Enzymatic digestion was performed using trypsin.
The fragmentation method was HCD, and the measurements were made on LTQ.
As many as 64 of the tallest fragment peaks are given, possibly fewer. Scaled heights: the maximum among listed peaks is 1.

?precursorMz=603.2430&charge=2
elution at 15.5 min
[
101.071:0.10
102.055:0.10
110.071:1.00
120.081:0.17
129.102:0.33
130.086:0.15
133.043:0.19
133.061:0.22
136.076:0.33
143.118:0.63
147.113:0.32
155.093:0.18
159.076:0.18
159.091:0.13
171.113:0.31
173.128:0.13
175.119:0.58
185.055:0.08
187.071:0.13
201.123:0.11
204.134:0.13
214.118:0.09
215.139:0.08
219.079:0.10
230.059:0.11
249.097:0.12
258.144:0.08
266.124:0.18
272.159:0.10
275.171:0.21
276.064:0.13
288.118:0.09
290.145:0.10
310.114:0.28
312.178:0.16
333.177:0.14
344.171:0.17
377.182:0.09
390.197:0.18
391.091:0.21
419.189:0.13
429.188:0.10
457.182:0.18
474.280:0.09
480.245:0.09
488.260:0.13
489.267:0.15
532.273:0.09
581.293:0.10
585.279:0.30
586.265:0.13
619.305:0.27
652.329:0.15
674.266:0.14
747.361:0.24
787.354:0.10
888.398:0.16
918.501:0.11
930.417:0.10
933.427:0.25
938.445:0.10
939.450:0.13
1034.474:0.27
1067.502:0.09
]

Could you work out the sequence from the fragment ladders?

Precursor m/z 603.2430, charge 2+, neutral mass 1204.471 Da.

In the y series, reading runs from the C-terminus and begins at water plus a proton (19.018):
y1 147.113: +128.095 = K
y2 204.134: +57.021 = G
y3 275.171: +71.037 = A
y4 390.197: +115.026 = D
y5 489.267: +99.070 = V
y6 652.329: +163.062 = Y
y8 930.417: +278.088 = perhaps D + Y, or M + M(+15.99) (order unknown)
Spacing between the final y ion and MH+: 275.06 = perhaps C(+57.02) + D (order unknown)

b-ion series, N-terminus onward, starting at 1.007 (a proton):
b2 276.064: +275.057 = perhaps C(+57.02) + D (order unknown)
b3 391.091: +115.027 = D

b 391.091 plus y 652.329 differs from the neutral mass plus two protons by 163.07 = Y

These steps get as far as (275.057 Da)DYYVDAGK, leaving the gaps open.

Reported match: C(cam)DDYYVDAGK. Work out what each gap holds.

275.057 = C(cam)D (calculated 275.058)
Total: 1204.471 Da calculated, 1204.471 Da from the precursor.

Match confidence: 99%
Fragment annotation:
129.102: y1-H2O
130.086: y1-NH3
133.043: a1
136.076: immonium Y
147.113: y1
204.134: y2
258.144: y3-NH3
275.171: y3
276.064: b2
390.197: y4
391.091: b3
489.267: y5
652.329: y6
930.417: y8
Likely co-fragmented peptide: GITGEQSLEDR [z=2] - b2 171.113, y1 175.119, b3 272.159, y2 290.145, y3 419.189, y4 532.273, y5 619.305, y6 747.361, y8 933.427, y9 1034.474